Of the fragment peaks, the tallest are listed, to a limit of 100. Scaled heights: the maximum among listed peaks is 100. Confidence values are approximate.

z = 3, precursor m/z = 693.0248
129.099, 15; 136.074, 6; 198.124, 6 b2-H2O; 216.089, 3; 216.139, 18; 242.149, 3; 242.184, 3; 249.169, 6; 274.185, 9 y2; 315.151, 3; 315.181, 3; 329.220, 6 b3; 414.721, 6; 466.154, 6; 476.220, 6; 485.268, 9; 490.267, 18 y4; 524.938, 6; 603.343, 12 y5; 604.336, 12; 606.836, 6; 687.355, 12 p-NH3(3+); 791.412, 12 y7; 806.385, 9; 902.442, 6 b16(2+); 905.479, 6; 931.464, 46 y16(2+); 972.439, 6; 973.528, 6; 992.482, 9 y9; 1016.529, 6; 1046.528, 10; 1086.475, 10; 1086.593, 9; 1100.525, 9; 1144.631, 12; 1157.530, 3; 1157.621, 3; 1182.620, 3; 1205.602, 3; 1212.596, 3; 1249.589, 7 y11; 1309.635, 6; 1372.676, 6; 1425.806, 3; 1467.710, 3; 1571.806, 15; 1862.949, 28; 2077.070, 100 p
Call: SKLEELKEQSNGMISEVR
Confidence in the match: 0.90
Mods: none; Elemental formula: C86H149N25O32S; Monoisotopic mass: 2076.0521 Da; Explained intensity: 47%; Precursor neutral mass: 2076.053 Da

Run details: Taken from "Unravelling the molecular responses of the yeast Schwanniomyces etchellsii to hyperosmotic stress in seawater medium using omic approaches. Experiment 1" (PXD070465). Sample conditions: organism: Schwanniomyces etchellsii; strain: CECT 11406; material: yeast cells. Protein digestion was performed with trypsin. Instrument for these spectra: TripleTOF 6600+.